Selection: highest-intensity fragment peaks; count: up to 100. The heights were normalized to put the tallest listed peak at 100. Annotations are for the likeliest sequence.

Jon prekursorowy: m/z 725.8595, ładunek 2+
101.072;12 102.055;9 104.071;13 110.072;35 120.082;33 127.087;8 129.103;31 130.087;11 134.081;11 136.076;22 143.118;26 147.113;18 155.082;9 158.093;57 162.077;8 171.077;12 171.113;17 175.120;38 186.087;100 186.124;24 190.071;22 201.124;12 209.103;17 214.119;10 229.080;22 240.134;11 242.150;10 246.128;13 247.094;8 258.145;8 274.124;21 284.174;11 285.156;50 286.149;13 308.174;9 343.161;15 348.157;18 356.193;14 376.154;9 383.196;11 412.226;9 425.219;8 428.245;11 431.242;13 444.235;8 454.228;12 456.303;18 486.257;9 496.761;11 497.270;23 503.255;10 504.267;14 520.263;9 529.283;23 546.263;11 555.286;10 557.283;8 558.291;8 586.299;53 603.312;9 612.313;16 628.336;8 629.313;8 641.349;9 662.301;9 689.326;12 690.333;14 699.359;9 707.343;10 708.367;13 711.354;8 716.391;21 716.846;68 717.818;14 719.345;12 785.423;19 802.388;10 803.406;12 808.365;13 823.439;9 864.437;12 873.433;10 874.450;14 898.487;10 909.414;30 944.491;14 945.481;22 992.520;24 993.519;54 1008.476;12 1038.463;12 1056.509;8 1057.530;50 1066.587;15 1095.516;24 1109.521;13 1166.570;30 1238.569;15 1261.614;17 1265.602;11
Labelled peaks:
* 110.072 = imm H
* 120.082 = imm F
* 129.103 = y1-H2O
* 130.087 = y1-NH3
* 147.113 = y1
* 158.093 = a2
* 186.087 = b2
* 240.134 = internal VAS-H2O
* 242.150 = internal AVA
* 258.145 = internal VAS
* 284.174 = y2
* 285.156 = b3
* 356.193 = b4
* 425.219 = b5-H2O
* 431.242 = y3
* 546.263 = y4
* 716.846 = precursor-H2O 2+
* 808.365 = y6
* 909.414 = y7
* 1008.476 = y8
* 1095.516 = y9
* 1166.570 = y10
* 1265.602 = y11
Best match: [+57.0215]-GAVASVTFDDFHK (prob. 0.65)

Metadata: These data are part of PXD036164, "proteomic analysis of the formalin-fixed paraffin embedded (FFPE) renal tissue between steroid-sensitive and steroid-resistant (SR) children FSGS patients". Species of origin: Homo sapiens. The sample: material: kidney biopsy, formalin-fixed paraffin-embedded; clinical group: focal segmental glomerulosclerosis (children). The protease here was trypsin. Run on Q Exactive HF, fragmented with HCD.